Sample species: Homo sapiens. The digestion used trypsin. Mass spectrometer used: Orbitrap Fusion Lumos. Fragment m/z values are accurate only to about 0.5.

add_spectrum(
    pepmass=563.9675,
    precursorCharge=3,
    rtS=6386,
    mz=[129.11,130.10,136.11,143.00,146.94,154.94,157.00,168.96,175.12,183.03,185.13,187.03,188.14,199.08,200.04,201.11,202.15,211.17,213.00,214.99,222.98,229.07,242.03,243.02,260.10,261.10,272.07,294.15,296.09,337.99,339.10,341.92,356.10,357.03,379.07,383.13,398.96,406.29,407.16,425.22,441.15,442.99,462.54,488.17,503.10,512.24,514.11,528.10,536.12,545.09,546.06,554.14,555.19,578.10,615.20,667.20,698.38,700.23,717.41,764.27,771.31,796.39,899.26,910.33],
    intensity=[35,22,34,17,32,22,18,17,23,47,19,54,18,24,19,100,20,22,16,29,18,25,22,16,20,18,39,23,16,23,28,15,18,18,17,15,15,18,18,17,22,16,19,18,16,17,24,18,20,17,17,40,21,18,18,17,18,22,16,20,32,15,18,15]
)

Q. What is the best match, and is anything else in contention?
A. QVQSEIPGSPIFLM[+15.9949]K
Match probability: 99%

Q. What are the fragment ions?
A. 129.11 (y1-H2O) | 146.94 (y1) | 294.15 (y2) | 337.99 (b3-H2O) | 356.10 (b3) | 442.99 (b4) | 503.10 (y9(2+) or b10-H2O(2+)) | 512.24 (b10(2+)) | 554.14 (y4) | 667.20 (y5 or b6-H2O) | 764.27 (y6)

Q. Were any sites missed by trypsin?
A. There are none.